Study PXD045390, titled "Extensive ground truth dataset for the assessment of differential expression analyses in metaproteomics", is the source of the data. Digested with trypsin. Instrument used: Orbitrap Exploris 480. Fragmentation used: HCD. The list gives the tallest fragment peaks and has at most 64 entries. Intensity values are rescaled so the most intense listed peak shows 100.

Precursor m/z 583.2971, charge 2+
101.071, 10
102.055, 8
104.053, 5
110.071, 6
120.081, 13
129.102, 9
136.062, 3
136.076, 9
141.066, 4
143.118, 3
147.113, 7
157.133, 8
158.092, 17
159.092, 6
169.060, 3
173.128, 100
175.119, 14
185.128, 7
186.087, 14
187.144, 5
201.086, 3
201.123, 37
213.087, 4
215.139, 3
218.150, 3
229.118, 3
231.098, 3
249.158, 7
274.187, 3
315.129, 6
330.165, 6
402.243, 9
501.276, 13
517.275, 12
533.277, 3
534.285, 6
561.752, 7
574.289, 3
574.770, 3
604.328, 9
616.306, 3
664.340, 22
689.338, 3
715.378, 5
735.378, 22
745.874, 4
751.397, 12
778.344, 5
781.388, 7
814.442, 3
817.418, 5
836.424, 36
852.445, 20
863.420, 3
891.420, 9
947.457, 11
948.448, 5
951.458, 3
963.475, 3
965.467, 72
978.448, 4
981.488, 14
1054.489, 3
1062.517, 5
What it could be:
1) TVETAFDQVR - very strong
Molecular formula: C50H80N14O18; Error: +1.8 ppm; Share of listed intensity explained: 61%; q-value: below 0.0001; Observed mass: 1164.580 Da; Order taken from the database: T1-V2
Ion assignments:
mz,ion
101.071,immonium Q
102.055,immonium E
120.081,immonium F
158.092,y1-NH3
173.128,a2
175.119,y1
201.123,b2
213.087,internal-ET-H2O
229.118,internal-VE
231.098,internal-ET
274.187,y2
330.165,b3
402.243,y3
517.275,y4
574.289,parent-H2O^2+
664.340,y5
735.378,y6
836.424,y7
947.457,y8-H2O
948.448,y8-NH3
965.467,y8